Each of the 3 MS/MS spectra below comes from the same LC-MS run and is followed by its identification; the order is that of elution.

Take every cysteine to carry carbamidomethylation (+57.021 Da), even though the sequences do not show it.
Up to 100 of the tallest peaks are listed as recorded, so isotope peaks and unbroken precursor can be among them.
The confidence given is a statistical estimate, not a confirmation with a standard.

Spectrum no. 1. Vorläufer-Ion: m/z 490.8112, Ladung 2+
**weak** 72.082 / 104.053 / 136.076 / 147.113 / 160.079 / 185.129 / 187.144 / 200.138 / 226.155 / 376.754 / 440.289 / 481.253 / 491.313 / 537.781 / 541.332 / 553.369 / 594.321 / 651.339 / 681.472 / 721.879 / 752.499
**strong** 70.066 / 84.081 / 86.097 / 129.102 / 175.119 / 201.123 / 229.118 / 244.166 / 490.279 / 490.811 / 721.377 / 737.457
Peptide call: DLAKLPVPK (confident)
Mods: none; Precursor error: +1.3 ppm; Order taken from the database: D1-L2, P6-V7
Peak identities: 70.066 (P immonium), 72.082 (V immonium), 84.081 (K-NH3 immonium), 86.097 (L/I immonium), 129.102 (y1-H2O), 147.113 (y1), 185.129 (int. LA), 200.138 (int. AK), 201.123 (a2), 226.155 (y2-H2O), 229.118 (b2), 244.166 (y2), 376.754 (y7++), 440.289 (y4), 490.811 (precursor++), 491.313 (precursor++ isotope), 541.332 (b5), 553.369 (y5), 681.472 (y6), 737.457 (b7), 752.499 (y7)

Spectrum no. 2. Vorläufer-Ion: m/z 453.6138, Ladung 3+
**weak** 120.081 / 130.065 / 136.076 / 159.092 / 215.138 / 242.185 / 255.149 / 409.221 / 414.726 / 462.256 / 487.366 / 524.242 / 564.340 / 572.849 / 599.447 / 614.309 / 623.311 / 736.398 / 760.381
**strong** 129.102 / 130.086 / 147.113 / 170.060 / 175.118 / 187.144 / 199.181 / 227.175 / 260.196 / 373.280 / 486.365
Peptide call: TLKTDSNLLLLK (confident)
Mods: none; Precursor error: +1.1 ppm; Order taken from the database: T1-L2, K3-N7
Peak identities: 129.102 (y1-H2O), 130.086 (y1-NH3), 147.113 (y1), 187.144 (y3++), 199.181 (int. LL-CO), 215.138 (b2), 227.175 (int. LL), 242.185 (y2-H2O), 260.196 (y2), 373.280 (y3), 486.365 (y4), 487.366 (y4 isotope), 564.340 (y10-NH3++), 572.849 (y10++), 599.447 (y5), 760.381 (b7)

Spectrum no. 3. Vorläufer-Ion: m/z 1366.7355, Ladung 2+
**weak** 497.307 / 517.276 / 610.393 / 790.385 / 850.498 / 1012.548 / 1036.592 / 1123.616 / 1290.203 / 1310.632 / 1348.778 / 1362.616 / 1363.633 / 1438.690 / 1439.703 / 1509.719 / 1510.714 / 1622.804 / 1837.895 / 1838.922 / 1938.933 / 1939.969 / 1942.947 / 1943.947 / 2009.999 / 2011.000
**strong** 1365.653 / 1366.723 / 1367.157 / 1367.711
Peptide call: LANVVILATGGTIAGAGASAANSATYQAAK (probable)
Mods: none; Precursor error: +2.2 ppm; Order taken from the database: L1-V5, G10-T12, G15-A16, G17-K30
Peak identities: 497.307 (b5), 610.393 (b6), 1310.632 (y14), 1363.633 (y15-H2O), 1366.723 (precursor++), 1438.690 (y16), 1439.703 (y16 isotope), 1509.719 (y17), 1510.714 (y17 isotope), 1622.804 (y18), 1837.895 (y21), 1938.933 (y22), 2009.999 (y23), 2011.000 (y23 isotope)

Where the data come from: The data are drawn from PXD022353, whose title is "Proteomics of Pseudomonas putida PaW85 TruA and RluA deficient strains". Material from Pseudomonas putida KT2440 was analysed. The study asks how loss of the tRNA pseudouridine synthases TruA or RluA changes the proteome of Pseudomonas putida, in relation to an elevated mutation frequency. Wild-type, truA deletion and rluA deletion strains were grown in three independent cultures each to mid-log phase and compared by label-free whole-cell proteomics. Conditions of this sample: strain: PaW85 (KT2440 isogenic); material: whole cells; genotype: wild type; medium: M9 glucose + casamino acids; time: mid-log phase. The protein sample was treated with trypsin for digestion. Data acquired on LTQ Orbitrap XL.